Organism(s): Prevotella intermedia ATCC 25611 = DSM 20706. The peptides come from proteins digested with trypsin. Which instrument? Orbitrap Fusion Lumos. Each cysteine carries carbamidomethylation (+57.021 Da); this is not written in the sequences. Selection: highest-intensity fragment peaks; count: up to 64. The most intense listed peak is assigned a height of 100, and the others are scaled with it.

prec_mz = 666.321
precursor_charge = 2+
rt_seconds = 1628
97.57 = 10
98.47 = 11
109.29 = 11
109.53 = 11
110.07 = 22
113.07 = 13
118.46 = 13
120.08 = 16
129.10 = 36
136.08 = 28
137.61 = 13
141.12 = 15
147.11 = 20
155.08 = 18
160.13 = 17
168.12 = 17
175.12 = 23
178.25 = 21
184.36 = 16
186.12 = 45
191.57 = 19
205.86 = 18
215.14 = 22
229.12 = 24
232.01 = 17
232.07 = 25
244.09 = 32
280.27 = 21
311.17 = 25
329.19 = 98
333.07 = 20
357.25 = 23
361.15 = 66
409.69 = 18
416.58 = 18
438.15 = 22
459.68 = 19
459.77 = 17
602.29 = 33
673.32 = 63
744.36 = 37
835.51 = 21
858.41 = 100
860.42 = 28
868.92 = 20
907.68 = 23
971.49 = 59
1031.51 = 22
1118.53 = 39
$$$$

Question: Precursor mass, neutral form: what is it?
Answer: 1330.627 Da, from (m/z − 1.00728) × 2.

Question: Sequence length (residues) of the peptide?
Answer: Peptide length = 13 residues.

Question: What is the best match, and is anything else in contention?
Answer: NVM[+15.9949]LNAASAN[+0.9840]GPR
Certainty: 98%

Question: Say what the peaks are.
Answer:
- int. GP, 155.08
- y1, 175.12
- a2, 186.12
- int. AN[+0.9840]G, 244.09
- y3, 329.19
- b3, 361.15
- y6, 602.29
- y7, 673.32
- y8, 744.36
- y9, 858.41
- y10, 971.49
- y11, 1118.53

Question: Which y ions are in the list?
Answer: y1, y3, y6, y7, y8, y9, y10 and y11.